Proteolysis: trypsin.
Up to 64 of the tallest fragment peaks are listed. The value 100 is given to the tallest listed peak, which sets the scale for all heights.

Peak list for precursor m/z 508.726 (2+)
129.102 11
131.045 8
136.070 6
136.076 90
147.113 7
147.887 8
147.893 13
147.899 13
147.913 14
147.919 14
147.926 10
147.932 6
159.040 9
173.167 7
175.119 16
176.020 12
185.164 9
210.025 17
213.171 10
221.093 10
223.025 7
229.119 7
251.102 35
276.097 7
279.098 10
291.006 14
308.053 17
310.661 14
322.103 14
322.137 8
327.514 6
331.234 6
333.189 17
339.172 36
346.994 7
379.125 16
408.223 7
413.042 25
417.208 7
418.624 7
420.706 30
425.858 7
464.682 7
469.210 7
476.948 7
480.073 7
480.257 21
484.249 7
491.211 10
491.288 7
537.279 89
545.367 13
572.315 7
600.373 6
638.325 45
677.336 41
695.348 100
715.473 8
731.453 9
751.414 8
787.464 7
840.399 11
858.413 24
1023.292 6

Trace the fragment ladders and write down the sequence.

The 2+ precursor at m/z 508.726 corresponds to a neutral mass of 1015.437 Da.

The y ladder begins at 19.018 (water plus a proton) and is read from the C-terminus:
y1 175.119: +156.101 = R
y3 333.189: +158.070 = possibly A + S, or G + T (order not shown)
y4 480.257: +147.068 = F
y5 537.279: +57.022 = G
y6 638.325: +101.046 = T
y7 695.348: +57.023 = G
y8 858.413: +163.065 = Y
Intact peptide (MH+) less the final y ion: 158.03 = D with the terminal +43.01

Reading the b ions from the N-terminus, with a proton (1.007) as the start:
b1 159.040: +158.033 = D with the terminal +43.01
b2 322.103: +163.063 = Y
b3 379.125: +57.022 = G

The steps fix (carb)-DYGTGF[158.070 Da]R, where a mass stands for residues that they leave open.

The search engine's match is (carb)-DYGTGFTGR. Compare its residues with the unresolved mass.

Gap 158.070 -> TG (158.069)
Whole peptide: calculated 1015.436 Da, measured 1015.437.

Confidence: fairly confident
Matched peaks: y1 at 175.119; y3 at 333.189; y4 at 480.257; y5 at 537.279; y6 at 638.325; y7 at 695.348; y8 at 858.413; b1 at 159.040; b2 at 322.103; b3 at 379.125; y6-H2O(2+) at 310.661; y7-H2O at 677.336; y7-H2O(2+) at 339.172; y8-H2O at 840.399; y8-H2O(2+) at 420.706; a1 at 131.045; internal-YG at 221.093; Y immonium at 136.076